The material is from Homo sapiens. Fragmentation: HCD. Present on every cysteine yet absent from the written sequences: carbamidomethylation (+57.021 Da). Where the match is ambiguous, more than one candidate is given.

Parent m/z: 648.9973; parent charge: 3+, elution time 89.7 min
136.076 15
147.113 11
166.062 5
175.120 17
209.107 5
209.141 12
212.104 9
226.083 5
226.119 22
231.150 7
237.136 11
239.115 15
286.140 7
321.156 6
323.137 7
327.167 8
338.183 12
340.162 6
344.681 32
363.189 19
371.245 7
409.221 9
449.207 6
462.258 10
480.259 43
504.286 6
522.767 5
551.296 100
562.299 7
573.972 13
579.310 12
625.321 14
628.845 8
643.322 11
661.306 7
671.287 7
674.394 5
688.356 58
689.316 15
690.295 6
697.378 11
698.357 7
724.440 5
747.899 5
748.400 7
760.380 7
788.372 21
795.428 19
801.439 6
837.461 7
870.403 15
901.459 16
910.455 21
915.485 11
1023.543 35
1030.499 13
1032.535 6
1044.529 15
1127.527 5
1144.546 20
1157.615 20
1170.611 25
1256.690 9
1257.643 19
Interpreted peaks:
| m/z | ion |
|---|---|
| 175.120 | y1 +R |
| 338.183 | y2 +Y |
| 409.221 | y3 +A |
| 480.259 | y4 +A |
| 551.296 | y5 +A |
| 688.356 | y6 +H |
| 344.681 | y6 2+ |
| 801.439 | y7 +L |
| 915.485 | y8 +N |
| 1044.529 | y9 +E |
| 522.767 | y9 2+ |
| 1157.615 | y10 +I |
| 579.310 | y10 2+ |
| 1256.690 | y11 +V |
| 628.845 | y11 2+ |
| 697.378 | y12 2+ +H |
| 747.899 | y13 2+ +T |
| 573.972 | y15 3+ +PQ |
| 226.083 | b2 +[Gln->pyro-Glu]-QN |
| 323.137 | b3 +P |
| 788.372 | b7 |
| 901.459 | b8 +I |
| 1030.499 | b9 +E |
| 1144.546 | b10 +N |
| 321.156 | y2-NH3 |
| 671.287 | b6-H2O |
| 1127.527 | b10-NH3 |
| 760.380 | a7 |
| 643.322 | p-NH3 3+ |
| 209.141 | HV-CO internal |
| 212.104 | NP internal |
| 226.119 | PQ internal |
| 237.136 | HV internal |
| 239.115 | TH internal |
| 327.167 | PQT internal |
| 340.162 | NPQ internal |
| 136.076 | immonium Y |
| 748.400 | y13 2+ isotope |
Ranked matches:
1. [Gln->pyro-Glu]-QNPQTHVIENLHAAAYR [firm, 99%]
Elemental formula: C85H129N27O26
Matched intensity: 67%
From protein: Cytochrome b-c1 complex subunit 2, mitochondrial (UQCRC2, P22695)
Position in protein: 167-183
Taxon: Homo sapiens